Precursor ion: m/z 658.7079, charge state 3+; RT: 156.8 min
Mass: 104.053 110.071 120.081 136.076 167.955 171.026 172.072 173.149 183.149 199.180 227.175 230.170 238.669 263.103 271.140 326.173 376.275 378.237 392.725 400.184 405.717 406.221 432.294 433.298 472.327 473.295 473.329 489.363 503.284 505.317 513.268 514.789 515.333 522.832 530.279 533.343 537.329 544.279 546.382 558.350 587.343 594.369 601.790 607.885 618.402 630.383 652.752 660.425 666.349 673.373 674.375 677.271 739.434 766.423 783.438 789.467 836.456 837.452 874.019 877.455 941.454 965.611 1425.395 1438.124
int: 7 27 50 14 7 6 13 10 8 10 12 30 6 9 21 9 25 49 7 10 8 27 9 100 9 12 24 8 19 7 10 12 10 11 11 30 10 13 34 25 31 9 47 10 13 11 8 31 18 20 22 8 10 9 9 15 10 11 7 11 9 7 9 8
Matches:
1) NGVEILLLFDAENLGK[+229.1629] (prob. 0.99)
Error: -0.9 ppm
Backbone bonds with an ion: 10 of 15
Protein: Long-chain-fatty-acid--CoA ligase (ACSL5, A0ABI7W132)
Organism: Felis catus
Observed mass: 1973.102 Da
Fragment ions: 376.275 = y1 +K[+229.1629]; 433.298 = y2 +G; 546.382 = y3 +L; 660.425 = y4 +N; 789.467 = y5 +E; 172.072 = b2 +NG; 271.140 = b3 +V; 400.184 = b4 +E; 513.268 = b5 +I; 739.434 = b7 +LL; 120.081 = immonium F; 230.170 = tag ion

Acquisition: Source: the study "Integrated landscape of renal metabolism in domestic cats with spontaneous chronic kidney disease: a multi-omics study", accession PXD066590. Taxon: Felis catus. Conditions of this sample: material: kidney medulla. Protein digestion was performed with trypsin. Instrument | Orbitrap Fusion Lumos.